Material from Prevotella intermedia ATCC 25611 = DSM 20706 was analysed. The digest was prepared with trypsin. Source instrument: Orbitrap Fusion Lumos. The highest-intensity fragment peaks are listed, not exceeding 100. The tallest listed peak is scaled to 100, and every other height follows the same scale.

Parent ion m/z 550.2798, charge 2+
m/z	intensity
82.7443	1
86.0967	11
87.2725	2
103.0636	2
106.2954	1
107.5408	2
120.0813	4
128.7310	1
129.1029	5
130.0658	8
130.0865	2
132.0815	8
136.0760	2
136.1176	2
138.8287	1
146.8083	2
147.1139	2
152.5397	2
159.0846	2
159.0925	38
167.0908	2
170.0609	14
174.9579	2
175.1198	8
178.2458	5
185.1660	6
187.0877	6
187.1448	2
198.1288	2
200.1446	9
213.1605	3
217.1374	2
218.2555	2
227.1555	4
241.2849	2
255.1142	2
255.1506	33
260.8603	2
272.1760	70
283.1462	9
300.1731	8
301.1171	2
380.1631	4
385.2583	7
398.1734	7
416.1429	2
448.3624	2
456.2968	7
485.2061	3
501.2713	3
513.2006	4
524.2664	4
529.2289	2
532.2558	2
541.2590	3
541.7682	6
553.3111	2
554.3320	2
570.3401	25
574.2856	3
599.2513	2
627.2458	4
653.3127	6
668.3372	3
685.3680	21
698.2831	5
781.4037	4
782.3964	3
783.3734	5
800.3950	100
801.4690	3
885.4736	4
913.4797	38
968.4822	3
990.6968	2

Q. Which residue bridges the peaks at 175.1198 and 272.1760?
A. The gap amounts to 97.0562; the matching residue is proline (P) at residue mass 97.0528.

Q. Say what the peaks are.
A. 800.3950 [y(7)]; 272.1760 [y(2)]; 159.0925 [imm(W)]; 913.4797 [y(8)]; 255.1506 [y(2)-NH3]; 570.3401 [y(5)]; 685.3680 [y(6)]; 86.0967 [imm(L/I)]; 300.1731 [b(2)]; 175.1198 [y(1)]; 385.2583 [y(3)]; 456.2968 [y(4)]; 541.7682 [p-NH3²⁺]; 698.2831 [b(6)-NH3]; 783.3734 [y(7)-NH3]; 627.2458 [b(5)-NH3]; 668.3372 [y(6)-NH3]; 301.1171 [int(DNA)]; 416.1429 [int(DDNA)]; 553.3111 [y(5)-NH3]

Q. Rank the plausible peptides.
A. WLDDNAIPR
Estimated confidence: almost certain, 99%
Other possibilities: none

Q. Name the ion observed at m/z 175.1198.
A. The ion at m/z 175.1198 is y(1), corresponding to the last residue (R), charge 1+.

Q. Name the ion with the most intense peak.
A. m/z 800.3950: y(7), the last 7 residues (DDNAIPR), charge 1+.